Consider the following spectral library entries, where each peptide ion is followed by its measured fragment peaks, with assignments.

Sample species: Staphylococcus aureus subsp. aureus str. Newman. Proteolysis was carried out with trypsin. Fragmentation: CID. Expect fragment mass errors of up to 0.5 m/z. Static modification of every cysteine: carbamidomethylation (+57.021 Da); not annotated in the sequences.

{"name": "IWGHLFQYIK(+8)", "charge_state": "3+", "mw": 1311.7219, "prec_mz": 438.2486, "ms2": [[141.1, 13], [268.3, 13, "y2"], [272.1, 27, "a2"], [300.1, 41, "b2"], [363.7, 26], [381.1, 25], [410.3, 35, "y6^2"], [420.2, 18], [422.7, 28], [429.2, 18], [431.2, 11], [478.9, 69, "y7^2"], [489.7, 33], [490.4, 12], [494.3, 26, "b4"], [506.7, 36], [507.4, 426, "y8^2"], [509.6, 12], [514.4, 41, "b8-18^2"], [523.3, 14], [559.4, 24, "y4"], [570.8, 20], [571.5, 13], [591.7, 48], [600.4, 1000, "y9^2"], [601.3, 28], [706.5, 37, "y5"], [819.6, 16, "y6"]]}
Est. probability: 0.99

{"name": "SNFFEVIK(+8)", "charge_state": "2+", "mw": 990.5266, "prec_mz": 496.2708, "ms2": [[155.1, 56, "y1"], [157.1, 38], [185.1, 123, "b2-17"], [202.0, 258, "b2"], [268.2, 104, "y2"], [298.2, 35], [304.2, 34], [311.3, 72], [312.3, 30], [325.5, 48], [332.0, 27], [342.2, 27], [349.1, 207, "b3"], [360.5, 30], [361.5, 28], [367.3, 63, "y3"], [374.9, 86], [383.3, 43], [388.7, 29], [395.7, 106, "y6^2"], [410.6, 33], [429.6, 25], [435.7, 31], [439.4, 26], [451.2, 143], [453.0, 55], [458.1, 64], [459.0, 34], [460.3, 39], [461.3, 49], [467.2, 39], [468.3, 97, "a4"], [469.8, 158], [473.5, 43], [474.4, 74], [475.5, 25], [477.4, 61], [478.4, 419, "b4-18 or y4-18"], [479.3, 153], [482.1, 25], [484.0, 106], [485.1, 34], [487.1, 453, "precursor-18^2"], [487.8, 203], [562.7, 24], [568.3, 33], [572.3, 48], [573.0, 39], [574.3, 47], [575.4, 52], [576.4, 29], [577.6, 42], [578.4, 27], [581.6, 37], [585.1, 53], [587.1, 59], [590.4, 25], [603.2, 27], [607.3, 29, "b5-18"], [608.3, 47], [612.8, 54], [616.6, 277], [617.4, 37], [618.2, 30], [623.1, 45], [629.9, 29], [637.0, 25], [638.4, 35], [642.5, 70], [643.5, 599, "y5"], [649.4, 37], [650.6, 35], [651.6, 163], [657.7, 27], [662.6, 26], [663.6, 89], [666.1, 78], [667.3, 41], [673.3, 26], [686.8, 51], [690.9, 31], [693.5, 32], [694.5, 36], [700.2, 38], [706.6, 36], [707.4, 109, "b6-17"], [724.4, 26, "b6"], [775.6, 40], [776.6, 75], [789.5, 120], [790.5, 1000, "y6"], [791.5, 28, "y6 iso1"], [802.6, 29], [806.5, 39], [809.4, 28], [818.6, 24], [819.5, 67, "b7-18"], [820.5, 355, "b7-17"], [821.6, 36, "b7-17 iso1"], [837.5, 92, "b7"]]}
Est. probability: 0.99

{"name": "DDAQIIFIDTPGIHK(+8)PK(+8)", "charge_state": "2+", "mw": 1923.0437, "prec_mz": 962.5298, "ms2": [[302.3, 43, "b3"], [388.3, 44, "y3"], [428.3, 40], [430.2, 122, "b4"], [437.3, 41], [492.2, 33], [498.3, 81], [508.1, 48], [524.5, 42], [525.5, 45, "y4"], [526.5, 58], [528.4, 36], [541.4, 117], [543.3, 341, "b5"], [544.3, 36, "b5 iso1"], [554.4, 37], [602.3, 36], [604.5, 35], [638.6, 40, "y5"], [639.5, 31], [642.5, 115], [656.3, 143, "b6"], [657.3, 47, "b6 iso1"], [690.6, 109], [691.5, 77], [695.5, 63, "y6"], [739.7, 41], [748.1, 57, "y13^2"], [757.4, 73], [758.5, 52], [760.8, 37], [765.9, 33], [775.0, 38], [777.9, 47], [785.5, 72, "b7-18"], [786.5, 48], [791.5, 98], [792.6, 331, "y7"], [798.5, 31], [801.6, 45], [803.4, 233, "b7"], [804.2, 47, "b7 iso1"], [838.6, 69], [842.1, 35], [847.6, 308, "y15^2"], [870.5, 63], [871.4, 32], [873.8, 49], [875.5, 96], [881.5, 35], [887.4, 48], [892.7, 123], [893.7, 659, "y8"], [894.7, 73, "y8 iso1"], [895.9, 32], [898.5, 69, "b8-18"], [899.7, 94], [905.3, 74], [914.5, 37], [916.6, 138, "b8"], [917.7, 52, "b8 iso1"], [922.6, 40], [927.6, 32], [931.0, 34], [935.8, 63], [940.7, 42], [944.5, 247], [945.1, 118], [953.2, 37], [990.6, 131, "y9-18"], [1007.9, 92], [1008.7, 518, "y9"], [1009.8, 60, "y9 iso1"], [1013.4, 41], [1017.8, 78], [1074.0, 48], [1103.9, 77], [1113.3, 33], [1120.8, 77], [1121.8, 461, "y10"], [1132.7, 132, "b10"], [1166.6, 37], [1244.0, 41], [1249.6, 57], [1250.8, 91, "y11-18"], [1267.1, 88], [1267.9, 155], [1268.8, 1000, "y11"], [1269.8, 95, "y11 iso1"], [1363.9, 141, "y12-18"], [1380.8, 42], [1382.0, 538, "y12"], [1383.0, 37, "y12 iso1"], [1399.8, 32, "b13"], [1495.1, 82, "y13"], [1536.9, 82, "b14"], [1538.0, 41, "b14 iso1"], [1655.0, 46, "b15-18"], [1672.9, 313, "b15"], [1673.8, 39, "b15 iso1"]]}
Est. probability: 0.99

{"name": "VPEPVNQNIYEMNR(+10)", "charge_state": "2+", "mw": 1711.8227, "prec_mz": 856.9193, "ms2": [[311.2, 26], [326.2, 31, "b3"], [384.3, 17], [423.3, 18], [430.3, 51, "y3"], [494.4, 19], [520.1, 20], [522.3, 30, "b5"], [523.4, 18], [533.2, 15], [536.4, 15], [541.4, 16], [542.3, 14], [550.3, 17], [553.5, 17], [559.3, 151, "y4"], [588.3, 14], [596.5, 17], [636.3, 31, "b6"], [637.1, 18], [646.1, 21, "y10^2"], [648.3, 34], [649.3, 17], [650.6, 17], [665.4, 27], [666.4, 25], [685.7, 128, "y11-18^2"], [686.5, 46], [694.4, 1000, "y11^2"], [695.4, 39], [704.4, 25, "y5-18"], [705.5, 22], [720.3, 14], [721.3, 48], [722.4, 277, "y5"], [723.4, 32, "y5 iso1"], [726.7, 17], [730.3, 14], [732.1, 14], [733.1, 15], [746.6, 15], [747.5, 33, "b7-17"], [750.4, 26], [759.1, 64, "y12^2"], [760.4, 32], [765.6, 16], [777.4, 39], [778.5, 27], [790.2, 18], [798.8, 84], [799.6, 43], [807.5, 553, "y13^2"], [808.7, 31], [812.5, 20], [818.5, 18], [821.8, 38], [829.9, 26], [830.9, 16], [834.5, 69], [835.6, 137, "y6"], [838.6, 92], [839.7, 81], [840.4, 30], [847.8, 78], [848.5, 50], [892.6, 15], [932.5, 18], [948.8, 23], [949.5, 255, "y7"], [950.5, 29, "y7 iso1"], [958.8, 28], [974.7, 33, "b9-17"], [988.0, 16], [991.6, 24, "b9"], [1025.7, 15], [1060.7, 30], [1067.4, 14], [1076.6, 39], [1077.6, 148, "y8"], [1078.5, 43, "y8 iso1"], [1154.7, 19, "b10"], [1174.6, 24, "y9-17"], [1175.7, 16, "y9-17 iso1"], [1189.7, 14], [1190.9, 27], [1191.6, 319, "y9"], [1192.6, 47, "y9 iso1"], [1257.7, 20], [1290.7, 39, "y10"], [1301.7, 23], [1302.7, 14], [1370.9, 34], [1386.8, 40, "a12"], [1387.8, 473, "y11"], [1388.8, 121, "y11 iso1"], [1461.8, 19], [1499.9, 15], [1516.8, 117, "y12"], [1517.7, 39, "y12 iso1"], [1528.7, 16]]}
Est. probability: 0.99